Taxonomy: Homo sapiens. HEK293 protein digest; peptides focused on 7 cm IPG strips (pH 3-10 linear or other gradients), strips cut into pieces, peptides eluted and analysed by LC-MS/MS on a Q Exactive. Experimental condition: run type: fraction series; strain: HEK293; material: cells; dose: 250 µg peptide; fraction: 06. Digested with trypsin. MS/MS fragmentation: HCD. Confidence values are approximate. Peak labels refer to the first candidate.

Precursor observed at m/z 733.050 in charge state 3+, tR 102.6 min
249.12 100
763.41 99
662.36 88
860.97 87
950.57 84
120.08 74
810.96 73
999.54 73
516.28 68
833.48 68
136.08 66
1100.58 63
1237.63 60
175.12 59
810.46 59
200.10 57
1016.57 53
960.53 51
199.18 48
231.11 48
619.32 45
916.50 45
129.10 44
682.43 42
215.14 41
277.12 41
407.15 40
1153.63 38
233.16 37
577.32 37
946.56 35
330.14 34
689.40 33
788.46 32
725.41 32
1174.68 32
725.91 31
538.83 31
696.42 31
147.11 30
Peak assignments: 175.12: y1 | 662.36: y5 | 763.41: y6 | 999.54: y8 | 1100.58: y9 | 619.32: y10^2+ | 810.46: y14^2+ | 860.97: y15^2+ | 960.53: y17^2+ | 277.12: b2 | 916.50: y16-17^2+ | 330.14: b3-18 | 249.12: a2 | 200.10: int AQ | 120.08: immonium F | 136.08: immonium Y | 810.96: y14^2+ M+1
Putative peptide: EFAQTGIIVHTHVTPYQVR selected as M+1 (prob. 80%); EFAQ[Deamidated]TGIIVHTHVTPYQVR (prob. 10%)
Protein: Mitochondrial protein C2orf69 (C2orf69, Q8N8R5) | Residues: 319-337 | Protein's organism: Homo sapiens